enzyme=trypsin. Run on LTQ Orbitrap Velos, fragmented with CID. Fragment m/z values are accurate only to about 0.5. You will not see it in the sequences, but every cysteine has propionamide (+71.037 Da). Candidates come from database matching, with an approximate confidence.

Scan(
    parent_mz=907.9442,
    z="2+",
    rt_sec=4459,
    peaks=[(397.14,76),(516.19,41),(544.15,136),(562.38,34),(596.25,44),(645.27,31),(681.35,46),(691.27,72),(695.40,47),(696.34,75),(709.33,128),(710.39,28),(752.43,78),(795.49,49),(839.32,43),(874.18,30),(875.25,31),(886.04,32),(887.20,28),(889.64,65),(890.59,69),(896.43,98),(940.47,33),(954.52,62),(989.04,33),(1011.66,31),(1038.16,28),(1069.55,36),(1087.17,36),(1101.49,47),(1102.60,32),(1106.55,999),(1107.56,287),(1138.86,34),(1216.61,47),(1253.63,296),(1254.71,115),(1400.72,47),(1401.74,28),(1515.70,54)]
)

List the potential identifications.
EGIDFFPLTVEYQEK
Match confidence: very high

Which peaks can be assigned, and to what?
397.14  b4-18
544.15  b5-18
562.38  b5
681.35  a6
691.27  b6-18
696.34  y5
709.33  b6
710.39  b6 isotope
795.49  y6
896.43  y7
1101.49  b10-18
1102.60  b10-18 isotope
1106.55  y9
1107.56  y9 isotope
1253.63  y10
1254.71  y10 isotope
1400.72  y11
1401.74  y11 isotope
1515.70  y12